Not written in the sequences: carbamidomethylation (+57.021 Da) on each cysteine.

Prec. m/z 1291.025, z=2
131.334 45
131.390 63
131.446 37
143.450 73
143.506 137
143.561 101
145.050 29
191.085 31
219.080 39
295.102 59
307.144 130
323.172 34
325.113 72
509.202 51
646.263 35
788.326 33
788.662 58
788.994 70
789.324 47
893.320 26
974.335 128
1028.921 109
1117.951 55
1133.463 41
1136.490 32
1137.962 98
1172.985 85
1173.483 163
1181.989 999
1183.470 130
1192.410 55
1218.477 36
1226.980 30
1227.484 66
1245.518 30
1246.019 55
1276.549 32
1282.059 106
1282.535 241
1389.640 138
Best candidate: SMPPQCSCEDIRLNSCHSDCK [strong]
Modified residues: only the fixed ones
Molecular formula: C99H161N33O38S5
Monoisotopic mass: 2580.0284 Da
Bonds covered: 8 of 20
Stretches of unproven order: S1-M2, P4-D10, R12-N14, S15-C16, S18-D19, C20-K21
Identified fragments:
ion	m/z
a2	191.085
b2	219.080
y2	307.144
int. PPQ	323.172
y4	509.202
y5	646.263
y7	893.320
y18++	1133.463
b19++	1137.962
y19-H2O++	1172.985
y19-NH3++	1173.483
y19++	1181.989
b10	1192.410
y10	1276.549
y11	1389.640

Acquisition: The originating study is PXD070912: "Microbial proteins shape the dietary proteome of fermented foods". Conditions of this sample: material: tempeh; extract: SDS lysate, S-Trap tryptic peptides. Proteins were cut into peptides with trypsin. Peptides were fragmented with HCD and the spectra were recorded on Orbitrap Exploris 480.